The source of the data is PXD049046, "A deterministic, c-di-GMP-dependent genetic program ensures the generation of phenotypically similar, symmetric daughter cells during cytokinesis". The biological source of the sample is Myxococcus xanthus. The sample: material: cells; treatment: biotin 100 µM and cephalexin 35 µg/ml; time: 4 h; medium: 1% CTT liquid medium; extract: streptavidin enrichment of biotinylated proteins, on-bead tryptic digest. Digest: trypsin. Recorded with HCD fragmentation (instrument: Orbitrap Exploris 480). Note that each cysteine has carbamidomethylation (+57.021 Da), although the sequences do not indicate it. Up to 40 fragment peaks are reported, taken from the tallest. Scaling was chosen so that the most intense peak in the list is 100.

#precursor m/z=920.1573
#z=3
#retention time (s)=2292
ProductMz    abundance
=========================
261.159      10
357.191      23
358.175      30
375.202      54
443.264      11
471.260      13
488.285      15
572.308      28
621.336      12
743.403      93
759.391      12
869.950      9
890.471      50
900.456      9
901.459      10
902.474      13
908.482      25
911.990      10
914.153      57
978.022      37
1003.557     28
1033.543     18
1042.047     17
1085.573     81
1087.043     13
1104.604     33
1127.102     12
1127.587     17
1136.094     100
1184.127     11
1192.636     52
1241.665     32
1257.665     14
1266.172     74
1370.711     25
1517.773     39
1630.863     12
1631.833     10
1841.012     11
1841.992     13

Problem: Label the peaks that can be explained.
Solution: 261.159 int(FL), 357.191 b3-H2O, 358.175 b3-NH3, 375.202 b3, 471.260 b4-NH3, 488.285 b4, 572.308 b5-NH3, 621.336 y11++, 743.403 y7, 759.391 y13++, 869.950 b15-NH3++, 890.471 y8, 900.456 b8-H2O, 901.459 b8-H2O isotope, 911.990 y16-H2O++, 914.153 parent-H2O+++, 978.022 y17++, 1003.557 y9, 1033.543 y18-NH3++, 1042.047 y18++, 1085.573 y19++, 1104.604 y10, 1127.102 b20-H2O++, 1127.587 b20-NH3++, 1136.094 b20++, 1184.127 y21-NH3++, 1192.636 y21++, 1257.665 y22-NH3++, 1266.172 y22++, 1370.711 y12, 1630.863 y14, 1841.012 y16

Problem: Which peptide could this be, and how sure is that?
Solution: QVFLTSQNPLLFEHTLFPSAEALR
Est. probability: 99%

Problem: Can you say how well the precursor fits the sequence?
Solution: The theoretical value, m/z 920.1569, yields a relative error of +0.4 ppm.

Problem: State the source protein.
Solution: ATPase AAA-type core domain-containing protein (BHS09_31140, A0AAE6G4Z9), residues 397 to 420 (not unique: other genes encoding it, 1).

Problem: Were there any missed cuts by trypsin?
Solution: There are none.

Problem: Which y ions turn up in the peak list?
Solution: y7, y8, y9, y10, y11, y12, y13, y14, y16, y17, y18, y19, y21 and y22.